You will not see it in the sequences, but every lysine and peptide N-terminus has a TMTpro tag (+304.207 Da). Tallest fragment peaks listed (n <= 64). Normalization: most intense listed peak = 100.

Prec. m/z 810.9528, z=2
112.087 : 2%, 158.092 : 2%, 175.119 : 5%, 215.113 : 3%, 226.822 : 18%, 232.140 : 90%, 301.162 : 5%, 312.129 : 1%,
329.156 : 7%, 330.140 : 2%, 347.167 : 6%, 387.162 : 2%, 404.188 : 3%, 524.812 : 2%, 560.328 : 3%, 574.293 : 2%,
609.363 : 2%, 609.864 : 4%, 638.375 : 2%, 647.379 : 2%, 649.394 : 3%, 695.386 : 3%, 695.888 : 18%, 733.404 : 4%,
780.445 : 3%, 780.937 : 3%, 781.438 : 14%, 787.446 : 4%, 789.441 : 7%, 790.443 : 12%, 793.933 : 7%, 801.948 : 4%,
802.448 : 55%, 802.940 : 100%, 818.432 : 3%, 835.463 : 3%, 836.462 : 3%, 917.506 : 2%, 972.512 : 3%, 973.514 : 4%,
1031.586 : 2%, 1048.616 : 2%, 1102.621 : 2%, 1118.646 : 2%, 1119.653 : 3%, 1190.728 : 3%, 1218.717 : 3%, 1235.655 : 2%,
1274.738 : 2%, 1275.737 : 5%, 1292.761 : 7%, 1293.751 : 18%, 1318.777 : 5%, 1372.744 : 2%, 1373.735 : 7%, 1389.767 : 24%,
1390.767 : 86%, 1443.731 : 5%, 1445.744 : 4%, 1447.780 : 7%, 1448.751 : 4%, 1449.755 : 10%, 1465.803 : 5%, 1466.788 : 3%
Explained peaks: 175.119 y1; 232.140 y2; 347.167 y3; 404.188 y4; 574.293 y6; 972.512 y10; 649.394 b3; 835.463 b5; 1118.646 b8; 609.363 b9²⁺; 1274.738 b10; 1389.767 b11; 695.386 b11²⁺; 158.092 y1-NH3; 215.113 y2-NH3; 329.156 y3-H2O; 330.140 y3-NH3; 387.162 y4-NH3; 818.432 b5-NH3; 917.506 b6-NH3; 1372.744 b11-NH3; 801.948 precursor-H2O²⁺; 112.087 imm R-NH3; 836.462 b5+i; 1119.653 b8+i
Call: STRGEVLAVGN[+0.9840]GR (99%)
Mods: deamidation on N11
Theoretical neutral mass: 1619.8916 Da
Mass error: -0.3 ppm
Intensity explained: 29%
Bond coverage: 8 of 12
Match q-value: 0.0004
Neutral mass: 1619.891 Da

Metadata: The digest was prepared with trypsin. The peptides were measured on Orbitrap Fusion Lumos.